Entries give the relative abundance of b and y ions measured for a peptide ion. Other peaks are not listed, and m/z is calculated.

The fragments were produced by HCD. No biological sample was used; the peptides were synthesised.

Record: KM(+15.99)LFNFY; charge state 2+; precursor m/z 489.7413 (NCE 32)
182.081 999 y1
276.138 130 b2
329.150 230 y2
389.222 250 b3
536.290 240 b4
650.333 599 b5
797.401 180 b6

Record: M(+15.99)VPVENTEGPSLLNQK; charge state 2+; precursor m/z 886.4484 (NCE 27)
147.113 20 y1
247.111 160 b2
275.171 30 y2
344.164 30 b3
389.214 100 y3
443.232 40 b4
502.298 80 y4
572.275 30 b5
615.382 20 y5
665.336 10 y12++
763.396 999 y14++
787.365 20 b7
799.467 70 y7
812.931 20 y15++
856.489 200 y8
916.408 10 b8
985.531 90 y9
1086.579 70 y10
1157.514 20 b11
1200.622 110 y11
1329.664 140 y12
1428.733 30 y13
1525.786 310 y14

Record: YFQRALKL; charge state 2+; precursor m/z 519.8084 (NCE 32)
132.102 130 y1
260.197 340 y2
311.139 100 b2
333.672 40 b5++
364.742 30 y6++
438.277 190 y7++
439.198 20 b3
444.318 20 y4
454.261 80 b7++
595.299 180 b4
600.419 110 y5
666.336 320 b5
728.478 589 y6
779.420 999 b6
875.546 410 y7
907.515 250 b7

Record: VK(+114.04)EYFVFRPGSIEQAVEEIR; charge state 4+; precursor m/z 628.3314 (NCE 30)
175.119 90 y1
288.203 220 y2
323.182 100 y5++
342.214 100 b2
358.701 20 y6++
391.198 10 b5++
417.246 230 y3
422.730 30 y7++
471.256 80 b3
546.288 999 y4
592.317 80 b8++
598.977 20 b14+++
622.656 40 b15+++
634.320 80 b4
645.357 749 y5
669.354 40 b10++
712.870 430 b11++
716.394 619 y6
742.397 20 y13++
769.412 500 b12++
781.388 180 b5
815.931 60 y14++
833.933 500 b13++
844.452 220 y7
880.456 90 b6
897.962 220 b14++
933.481 170 b15++
973.495 30 y8
1027.525 40 b7
1168.600 20 b19++
1183.626 70 b8

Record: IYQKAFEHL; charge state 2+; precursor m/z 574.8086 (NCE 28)
132.102 20 y1
269.161 260 y2
277.155 290 b2
398.203 80 y3
405.213 140 b3
436.735 170 y7++
509.261 330 b8++
518.267 999 y8++
533.308 40 b4
545.272 140 y4
604.345 80 b5
616.309 370 y5
744.404 490 y6
751.414 30 b6
872.462 470 y7
880.456 170 b7
1017.515 50 b8
1035.526 220 y8

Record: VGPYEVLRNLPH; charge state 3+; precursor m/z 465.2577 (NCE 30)
156.077 360 y1
157.097 280 b2
253.130 490 y2
254.150 80 b3
318.682 10 y5++
366.214 30 y3
375.224 20 y6++
424.759 80 y7++
457.758 50 b8++
480.257 30 y4
489.280 290 y8++
546.256 20 b5
570.812 599 y9++
571.322 380 b10++
619.338 370 y10++
619.848 240 b11++
636.358 290 y5
647.849 709 y11++
749.442 999 y6
758.408 330 b7
848.510 689 y7
914.509 450 b8
977.553 110 y8
1140.616 60 y9
1141.636 40 b10

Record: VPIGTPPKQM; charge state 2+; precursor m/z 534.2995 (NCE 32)
150.058 80 y1
197.128 270 b2
278.117 80 y2
310.213 40 b3
367.234 40 b4
406.212 20 y3
468.282 60 b5
484.765 300 y9++
503.265 70 y4
600.317 999 y5
701.365 70 y6
758.387 280 y7
790.482 60 b8
871.471 170 y8
968.523 50 y9

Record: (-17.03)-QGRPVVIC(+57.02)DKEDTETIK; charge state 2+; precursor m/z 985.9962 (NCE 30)
147.113 220 y1
260.197 300 y2
325.162 529 b3
361.245 579 y3
490.287 180 y4
521.283 160 b5
591.335 779 y5
620.352 599 b6
633.319 120 b11++
690.832 310 b12++
706.362 230 y6
733.436 829 b7
741.356 140 b13++
805.878 190 b14++
835.404 140 y7
856.401 579 b15++
893.466 290 b8
912.943 490 b16++
963.499 470 y8
1008.493 999 b9
1078.526 50 y9
1136.588 200 b10
1238.557 130 y10
1265.631 250 b11
1351.641 120 y11
1380.658 659 b12
1481.705 70 b13
1610.748 240 b14
1646.831 130 y14
1711.796 60 b15
1824.880 50 b16

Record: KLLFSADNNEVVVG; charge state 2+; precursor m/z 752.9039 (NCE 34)
175.108 480 y2
242.186 60 b2
274.176 100 y3
355.270 150 b3
502.264 180 b9++
502.339 220 b4
566.785 450 b10++
589.371 110 b5
660.408 160 b6
775.435 120 b7
889.478 220 b8
1003.521 410 b9
1132.563 999 b10
1231.632 539 b11
1330.700 200 b12

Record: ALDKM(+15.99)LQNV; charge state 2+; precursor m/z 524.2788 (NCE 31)
118.086 280 y1
185.128 999 b2
232.129 879 y2
288.147 50 b5++
300.155 170 b3
344.689 70 b6++
360.188 90 y3
408.718 150 b7++
428.250 270 b4
465.739 100 b8++
575.286 430 b5
688.370 639 b6
816.428 619 b7
863.429 719 y7
930.471 280 b8

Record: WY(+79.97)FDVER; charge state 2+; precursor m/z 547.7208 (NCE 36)
175.119 679 y1
304.162 290 y2
403.230 949 y3
430.116 140 b2
518.257 470 y4
577.185 20 b3
665.325 999 y5
908.355 969 y6

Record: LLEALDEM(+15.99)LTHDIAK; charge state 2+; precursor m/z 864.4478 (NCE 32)
147.113 340 y1
218.150 400 y2
227.175 999 b2
331.234 150 y3
356.218 509 b3
427.255 519 b4
446.261 220 y4
540.339 50 b5
583.320 310 y5
594.782 70 y10++
651.324 160 y11++
655.366 140 b6
684.367 340 y6
686.842 200 y12++
751.364 220 y13++
797.452 180 y7
807.906 120 y14++
944.487 120 y8
1073.530 210 y9
1188.557 460 y10
1301.641 270 y11
1372.678 160 y12
1397.662 80 b12
1501.720 140 y13
1510.746 60 b13
1581.783 50 b14

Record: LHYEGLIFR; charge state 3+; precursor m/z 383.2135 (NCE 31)
161.597 10 y2++
175.119 460 y1
218.139 60 y3++
251.150 529 b2
322.187 999 y2
414.214 190 b3
435.271 819 y3
543.256 40 b4
548.355 40 y4
600.278 270 b5
605.377 30 y5
713.362 70 b6